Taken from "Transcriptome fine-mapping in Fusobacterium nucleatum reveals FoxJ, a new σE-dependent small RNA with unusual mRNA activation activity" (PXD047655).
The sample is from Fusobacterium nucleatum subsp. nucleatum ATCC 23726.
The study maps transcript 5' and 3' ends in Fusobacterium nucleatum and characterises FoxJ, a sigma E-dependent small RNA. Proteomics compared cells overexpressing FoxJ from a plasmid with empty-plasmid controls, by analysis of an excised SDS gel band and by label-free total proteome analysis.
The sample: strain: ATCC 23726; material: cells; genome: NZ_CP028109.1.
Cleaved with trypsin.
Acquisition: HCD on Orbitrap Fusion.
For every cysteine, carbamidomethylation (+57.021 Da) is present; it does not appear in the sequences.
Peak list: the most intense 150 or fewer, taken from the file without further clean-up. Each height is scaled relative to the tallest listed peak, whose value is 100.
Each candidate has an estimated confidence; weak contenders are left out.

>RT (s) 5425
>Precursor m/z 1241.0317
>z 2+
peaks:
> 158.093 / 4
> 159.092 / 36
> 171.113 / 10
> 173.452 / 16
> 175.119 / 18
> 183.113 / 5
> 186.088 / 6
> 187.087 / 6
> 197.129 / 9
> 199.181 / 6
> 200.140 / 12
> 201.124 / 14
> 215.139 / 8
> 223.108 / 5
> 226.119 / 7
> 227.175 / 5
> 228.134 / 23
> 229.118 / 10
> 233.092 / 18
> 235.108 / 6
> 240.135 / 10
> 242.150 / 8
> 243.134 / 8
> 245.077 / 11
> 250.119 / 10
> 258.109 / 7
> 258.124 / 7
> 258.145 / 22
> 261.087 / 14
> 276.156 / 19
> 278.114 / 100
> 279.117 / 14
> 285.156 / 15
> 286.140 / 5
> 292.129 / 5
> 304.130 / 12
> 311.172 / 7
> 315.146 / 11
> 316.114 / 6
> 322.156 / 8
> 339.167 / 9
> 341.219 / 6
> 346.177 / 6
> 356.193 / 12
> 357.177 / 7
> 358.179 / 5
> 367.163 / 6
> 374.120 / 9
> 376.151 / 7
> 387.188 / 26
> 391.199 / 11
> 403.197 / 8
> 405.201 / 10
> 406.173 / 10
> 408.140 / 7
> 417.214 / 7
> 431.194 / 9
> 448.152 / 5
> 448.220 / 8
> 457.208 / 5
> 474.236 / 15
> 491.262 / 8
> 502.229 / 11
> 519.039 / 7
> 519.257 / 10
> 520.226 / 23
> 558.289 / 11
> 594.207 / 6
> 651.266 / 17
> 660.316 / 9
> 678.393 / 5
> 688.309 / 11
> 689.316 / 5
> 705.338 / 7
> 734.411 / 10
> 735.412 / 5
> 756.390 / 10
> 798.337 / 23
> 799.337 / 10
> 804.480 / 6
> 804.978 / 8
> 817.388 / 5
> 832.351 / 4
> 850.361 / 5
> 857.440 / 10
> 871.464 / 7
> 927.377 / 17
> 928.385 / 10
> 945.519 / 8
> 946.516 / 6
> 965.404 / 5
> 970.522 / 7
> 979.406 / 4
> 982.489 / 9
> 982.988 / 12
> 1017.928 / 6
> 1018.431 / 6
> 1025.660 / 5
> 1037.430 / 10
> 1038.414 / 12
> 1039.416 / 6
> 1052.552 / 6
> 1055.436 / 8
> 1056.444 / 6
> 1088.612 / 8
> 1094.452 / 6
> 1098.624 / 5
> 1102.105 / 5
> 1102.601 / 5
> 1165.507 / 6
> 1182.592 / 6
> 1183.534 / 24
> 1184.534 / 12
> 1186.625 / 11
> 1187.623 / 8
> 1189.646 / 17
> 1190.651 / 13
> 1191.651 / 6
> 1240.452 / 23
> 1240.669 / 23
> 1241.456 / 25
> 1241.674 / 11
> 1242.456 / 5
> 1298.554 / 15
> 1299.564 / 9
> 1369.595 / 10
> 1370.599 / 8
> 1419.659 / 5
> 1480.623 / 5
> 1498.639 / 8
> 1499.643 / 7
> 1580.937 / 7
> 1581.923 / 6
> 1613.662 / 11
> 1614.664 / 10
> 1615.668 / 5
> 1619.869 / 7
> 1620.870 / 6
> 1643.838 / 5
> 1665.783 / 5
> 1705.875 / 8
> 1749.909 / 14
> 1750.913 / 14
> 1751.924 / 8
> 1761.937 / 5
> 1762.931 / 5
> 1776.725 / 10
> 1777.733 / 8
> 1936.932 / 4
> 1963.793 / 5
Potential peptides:
1. YNIGAWYDEADKQEFMDEEK (confidence 0.99)
Calculated monoisotopic mass: 2480.0478 Da; Explained intensity: 49%; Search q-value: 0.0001; Protein match: N-acetylmuramoyl-L-alanine amidase (amiD, D5RC64); Residues: 215-234
Matched peaks: [(276.156, "y2"), (405.201, "y3"), (520.226, "y4"), (651.266, "y5"), (798.337, "y6"), (927.377, "y7"), (1055.436, "y8"), (1183.534, "y9"), (1369.595, "y11"), (1498.639, "y12"), (1613.662, "y13"), (1776.725, "y14"), (278.114, "b2"), (391.199, "b3"), (448.220, "b4"), (519.257, "b5"), (705.338, "b6"), (258.145, "y2-H2O"), (387.188, "y3-H2O"), (1037.430, "y8-H2O"), (1038.414, "y8-NH3"), (1480.623, "y12-H2O"), (261.087, "b2-NH3"), (431.194, "b4-NH3"), (502.229, "b5-NH3"), (688.309, "b6-NH3"), (1094.452, "b9-H2O"), (1165.507, "b10-H2O"), (250.119, "a2"), (491.262, "a5"), (171.113, "internal IG"), (200.140, "internal NI-CO"), (228.134, "internal NI"), (242.150, "internal IGA"), (245.077, "internal DE"), (258.109, "internal QE"), (258.124, "internal AW"), (279.117, "internal FM"), (285.156, "internal NIG"), (315.146, "internal GAW"), (316.114, "internal DEA"), (356.193, "internal NIGA"), (374.120, "internal DEE"), (408.140, "internal YDE"), (159.092, "imm W"), (689.316, "b6-NH3+i"), (799.337, "y6+i"), (928.385, "y7+i"), (1039.416, "y8-NH3+i"), (1056.444, "y8+i"), (1184.534, "y9+i"), (1370.599, "y11+i"), (1499.643, "y12+i"), (1614.664, "y13+i"), (1615.668, "y13+2i"), (1777.733, "y14+i")]